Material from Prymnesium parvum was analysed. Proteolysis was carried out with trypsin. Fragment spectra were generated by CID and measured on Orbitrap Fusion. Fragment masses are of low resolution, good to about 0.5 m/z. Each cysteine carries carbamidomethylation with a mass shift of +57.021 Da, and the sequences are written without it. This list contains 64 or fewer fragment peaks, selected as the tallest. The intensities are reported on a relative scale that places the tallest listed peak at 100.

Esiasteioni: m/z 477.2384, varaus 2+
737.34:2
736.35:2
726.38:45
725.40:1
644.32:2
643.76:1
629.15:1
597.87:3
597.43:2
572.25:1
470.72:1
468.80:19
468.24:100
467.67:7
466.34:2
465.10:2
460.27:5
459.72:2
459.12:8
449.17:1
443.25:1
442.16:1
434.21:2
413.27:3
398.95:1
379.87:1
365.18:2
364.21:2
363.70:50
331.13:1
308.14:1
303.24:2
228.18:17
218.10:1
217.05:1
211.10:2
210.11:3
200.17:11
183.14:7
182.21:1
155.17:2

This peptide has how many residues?
8 residues in total.

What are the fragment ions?
* 365.18 = y3
* 466.34 = y4
* 726.38 = y6
* 363.70 = y6(2+)
* 413.27 = y7(2+)
* 228.18 = b2
* 736.35 = b6
* 210.11 = b2-H2O
* 200.17 = a2 or y2-H2O
* 468.24 = prec-H2O(2+)

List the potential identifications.
QVPYTM[Oxidation]AK
Est. probability: 0.99
Also possible: -

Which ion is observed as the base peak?
m/z 468.24, ion prec-H2O(2+), the whole peptide after loss of water.

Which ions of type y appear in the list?
y3, y4, y6 and y7.